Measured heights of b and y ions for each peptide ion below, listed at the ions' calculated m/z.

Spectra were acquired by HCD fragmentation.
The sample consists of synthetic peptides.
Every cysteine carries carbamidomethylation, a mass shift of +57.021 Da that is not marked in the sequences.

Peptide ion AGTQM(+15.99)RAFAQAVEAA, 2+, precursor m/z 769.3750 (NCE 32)
129.066	24	b(2)
161.092	106	y(2)
230.114	26	b(3)
290.135	68	y(3)
358.172	16	b(4)
366.677	17	b(7)^2
389.203	30	y(4)
440.211	145	b(8)^2
475.729	272	b(9)^2
539.759	940	b(10)^2
575.277	999	b(11)^2
588.299	35	y(6)
624.811	72	b(12)^2
661.309	72	b(6)
689.333	24	b(13)^2
732.346	136	b(7)
879.414	277	b(8)
950.451	343	b(9)
1033.542	20	y(10)
1078.510	262	b(10)
1149.547	329	b(11)
1248.615	172	b(12)

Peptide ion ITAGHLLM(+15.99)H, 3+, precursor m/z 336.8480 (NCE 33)
156.077	999	y(1)
215.139	21	b(2)
303.112	122	y(2)
333.673	94	y(5)^2
362.184	68	y(6)^2
397.703	50	y(7)^2
416.196	73	y(3)
448.226	28	y(8)^2
480.257	102	b(5)
529.280	108	y(4)
593.341	44	b(6)
666.339	18	y(5)
723.361	28	y(6)

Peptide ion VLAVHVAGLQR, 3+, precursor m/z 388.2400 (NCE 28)
175.119	58	y(1)
213.160	123	b(2)
260.666	14	b(5)^2
284.197	18	b(3)
303.178	23	y(2)
310.200	1	b(6)^2
322.198	1	y(6)^2
383.265	2	b(4)
390.727	999	y(7)^2
416.262	18	y(3)
440.262	167	y(8)^2
473.283	226	y(4)
475.780	395	y(9)^2
520.324	79	b(5)
532.322	392	y(10)^2
544.320	795	y(5)
643.389	583	y(6)
780.448	205	y(7)
879.516	26	y(8)
950.553	6	y(9)

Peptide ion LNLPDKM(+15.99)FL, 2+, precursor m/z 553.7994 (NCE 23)
132.102	64	y(1)
228.134	822	b(2)
279.170	87	y(2)
341.218	295	b(3)
383.694	48	y(6)^2
414.718	34	b(7)^2
426.206	17	y(3)
438.271	4	b(4)
440.236	119	y(7)^2
488.252	64	b(8)^2
497.257	14	y(8)^2
554.301	210	y(4)
669.328	31	y(5)
681.393	33	b(6)
766.380	999	y(6)
828.428	132	b(7)
879.464	233	y(7)
975.497	103	b(8)
993.507	56	y(8)

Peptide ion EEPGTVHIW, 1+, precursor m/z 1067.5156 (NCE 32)
259.092	76	b(2)
318.181	95	y(2)
455.240	951	y(3)
613.283	146	b(6)
750.342	999	b(7)
809.430	877	y(7)
863.426	527	b(8)

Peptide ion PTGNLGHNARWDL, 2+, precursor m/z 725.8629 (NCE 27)
199.108	160	b(2)
370.172	249	b(4)
483.256	199	b(5)
602.802	246	b(11)^2
626.813	442	y(11)^2
660.316	999	b(12)^2
677.337	590	b(7)
774.389	346	y(6)
911.448	215	y(7)
968.470	724	y(8)
1081.554	219	y(9)
1252.618	256	y(11)

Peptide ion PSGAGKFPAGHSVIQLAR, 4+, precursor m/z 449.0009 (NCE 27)
175.119	98	y(1)
185.092	114	b(2)
246.156	55	y(2)
249.637	48	b(6)^2
300.695	100	y(5)^2
313.151	95	b(4)
323.171	248	b(7)^2
359.240	194	y(3)
365.517	139	b(12)^3
370.172	74	b(5)
383.556	273	y(11)^3
398.540	77	b(13)^3
432.579	47	y(12)^3
462.275	46	y(8)^2
487.299	428	y(4)
498.267	198	b(6)
504.257	109	b(11)^2
526.304	176	y(10)^2
536.970	99	y(16)^3
547.773	162	b(12)^2
565.981	354	y(17)^3
574.830	999	y(11)^2
597.307	96	b(13)^2
600.383	406	y(5)
645.336	83	b(7)
648.365	100	y(12)^2
653.849	77	b(14)^2
699.451	112	y(6)
786.483	182	y(7)